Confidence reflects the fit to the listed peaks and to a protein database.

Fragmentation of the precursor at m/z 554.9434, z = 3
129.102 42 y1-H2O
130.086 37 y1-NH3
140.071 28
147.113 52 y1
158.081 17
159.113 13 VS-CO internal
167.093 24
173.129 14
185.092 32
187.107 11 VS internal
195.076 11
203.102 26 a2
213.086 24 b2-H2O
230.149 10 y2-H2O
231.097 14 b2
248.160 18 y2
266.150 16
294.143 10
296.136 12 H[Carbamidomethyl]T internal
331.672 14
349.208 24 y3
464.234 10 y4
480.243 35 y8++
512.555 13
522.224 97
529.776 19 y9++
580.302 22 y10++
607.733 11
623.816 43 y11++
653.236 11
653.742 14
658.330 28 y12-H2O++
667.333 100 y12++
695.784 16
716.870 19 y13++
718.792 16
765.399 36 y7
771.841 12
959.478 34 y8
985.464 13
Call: ETVSSTVH[Carbamidomethyl]TTVDTTK (probable, 90%)
Calculated mass: 1661.8108 Da; Precursor mass error: -1.5 ppm; Protein match: Perilipin-4-like isoform X1 (LOC113502218, A0A7E5WFK9); Protein's organism: Trichoplusia ni

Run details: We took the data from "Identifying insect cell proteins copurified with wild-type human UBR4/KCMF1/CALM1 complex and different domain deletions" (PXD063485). The sample material stems from Trichoplusia ni. The sample: strain: High Five cells; material: purified recombinant human UBR4/KCMF1/CALM1 complex with copurified insect proteins; extract: HisTrap affinity and size-exclusion purification. Proteins were digested with trypsin. MS/MS on Orbitrap Exploris 480, fragmentation by HCD.